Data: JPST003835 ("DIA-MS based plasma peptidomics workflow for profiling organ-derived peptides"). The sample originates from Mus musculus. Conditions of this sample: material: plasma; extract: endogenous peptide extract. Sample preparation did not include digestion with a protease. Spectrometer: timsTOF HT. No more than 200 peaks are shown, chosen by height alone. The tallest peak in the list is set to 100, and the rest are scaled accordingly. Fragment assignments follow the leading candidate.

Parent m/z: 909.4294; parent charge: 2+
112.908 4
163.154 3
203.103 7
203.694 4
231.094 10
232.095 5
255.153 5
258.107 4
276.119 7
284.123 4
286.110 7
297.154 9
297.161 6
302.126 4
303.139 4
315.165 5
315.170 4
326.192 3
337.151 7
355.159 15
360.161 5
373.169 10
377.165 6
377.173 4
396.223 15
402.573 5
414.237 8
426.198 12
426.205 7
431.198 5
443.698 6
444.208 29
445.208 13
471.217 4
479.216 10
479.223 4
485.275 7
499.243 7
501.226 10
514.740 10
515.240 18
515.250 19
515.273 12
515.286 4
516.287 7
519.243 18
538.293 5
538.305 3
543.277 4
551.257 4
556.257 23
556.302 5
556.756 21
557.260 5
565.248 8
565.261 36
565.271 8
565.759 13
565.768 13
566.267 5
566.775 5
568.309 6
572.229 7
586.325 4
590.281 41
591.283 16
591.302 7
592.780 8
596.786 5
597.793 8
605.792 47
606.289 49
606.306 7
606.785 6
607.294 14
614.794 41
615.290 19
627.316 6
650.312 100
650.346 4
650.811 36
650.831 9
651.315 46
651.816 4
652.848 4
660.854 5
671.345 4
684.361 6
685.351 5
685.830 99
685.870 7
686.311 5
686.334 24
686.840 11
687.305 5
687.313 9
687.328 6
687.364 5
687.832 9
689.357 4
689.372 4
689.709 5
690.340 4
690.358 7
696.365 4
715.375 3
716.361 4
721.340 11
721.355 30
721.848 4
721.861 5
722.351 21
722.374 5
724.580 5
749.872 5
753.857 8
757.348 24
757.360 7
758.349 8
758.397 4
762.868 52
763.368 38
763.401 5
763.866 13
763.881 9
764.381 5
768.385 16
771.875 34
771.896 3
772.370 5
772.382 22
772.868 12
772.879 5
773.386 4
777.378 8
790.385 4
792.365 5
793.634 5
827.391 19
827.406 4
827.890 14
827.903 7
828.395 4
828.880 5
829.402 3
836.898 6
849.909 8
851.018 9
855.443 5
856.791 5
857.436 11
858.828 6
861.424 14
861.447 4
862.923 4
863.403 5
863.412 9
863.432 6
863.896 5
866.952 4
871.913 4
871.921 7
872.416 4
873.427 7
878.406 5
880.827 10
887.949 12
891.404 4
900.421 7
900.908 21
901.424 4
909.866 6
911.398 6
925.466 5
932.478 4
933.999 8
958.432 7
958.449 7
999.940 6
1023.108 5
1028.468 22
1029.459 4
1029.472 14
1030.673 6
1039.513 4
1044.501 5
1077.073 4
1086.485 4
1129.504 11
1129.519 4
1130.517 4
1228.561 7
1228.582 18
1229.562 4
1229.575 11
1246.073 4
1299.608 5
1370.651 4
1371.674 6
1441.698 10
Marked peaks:
- 276.12: y3
- 377.17: y4
- 519.24: y6
- 590.28: y7
- 689.36: y8
- 790.39: y9
- 861.42: y10
- 932.48: y11
- 686.31: b6
- 757.35: b7
- 479.22: b9 2+
- 1028.47: b10
- 514.74: b10 2+
- 1129.50: b11
- 565.26: b11 2+
- 1228.58: b12
- 614.79: b12 2+
- 1299.61: b13
- 650.31: b13 2+
- 1370.65: b14
- 685.83: b14 2+
- 1441.70: b15
- 721.36: b15 2+
- 771.88: b16 2+
- 871.92: b18 2+
- 258.11: y3-H2O
- 501.23: y6-H2O
- 671.35: y8-H2O
- 556.26: b11-H2O 2+
- 605.79: b12-H2O 2+
- 606.29: b12-NH3 2+
- 762.87: b16-H2O 2+
- 827.39: b17-H2O 2+
- 862.92: b18-H2O 2+
- 863.41: b18-NH3 2+
- 900.42: precursor-H2O 2+
- 900.91: precursor-NH3 2+
- 315.17: int. AAAT
- 556.76: b11-H2O 2+ isotope
- 557.26: b11-H2O 2+ 2nd isotope
- 565.76: b11 2+ isotope
- 565.77: b11 2+ isotope
- 566.27: b11 2+ 2nd isotope
- 591.28: y7 isotope
- 606.79: b12-NH3 2+ isotope
- 615.29: b12 2+ isotope
- 650.81: b13 2+ isotope
- 651.32: b13 2+ 2nd isotope
- 651.82: b13 2+ 3rd isotope
- 686.33: b14 2+ isotope
- 686.84: b14 2+ 2nd isotope
- 721.86: b15 2+ isotope
- 758.35: b7 isotope
- 763.37: b16-H2O 2+ isotope
- 763.87: b16-H2O 2+ 2nd isotope
- 772.38: b16 2+ isotope
- 772.88: b16 2+ 2nd isotope
- 773.39: b16 2+ 3rd isotope
- 827.89: b17-H2O 2+ isotope
- 828.40: b17-H2O 2+ 2nd isotope
- 863.43: b18-H2O 2+ isotope
- 872.42: b18 2+ isotope
- 1029.47: b10 isotope
- 1130.52: b11 isotope
- 1229.58: b12 isotope
Interpretation: [Acetyl]-SAEREAAEAATVAAATEAG
Confidence: very strong
Modified residues: acetylation on the N-terminus; Calculated mass: 1816.8439 Da; Intensity explained: 57%; Bonds covered: 12 of 18; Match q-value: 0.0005; Source protein: Synaptic vesicle membrane protein VAT-1 homolog (Vat1, Q62465); Protein positions: 2-20; Taxon: Mus musculus; Measured neutral mass: 1816.844 Da; Order not fixed by the main ion series: S1-A6, E17-A18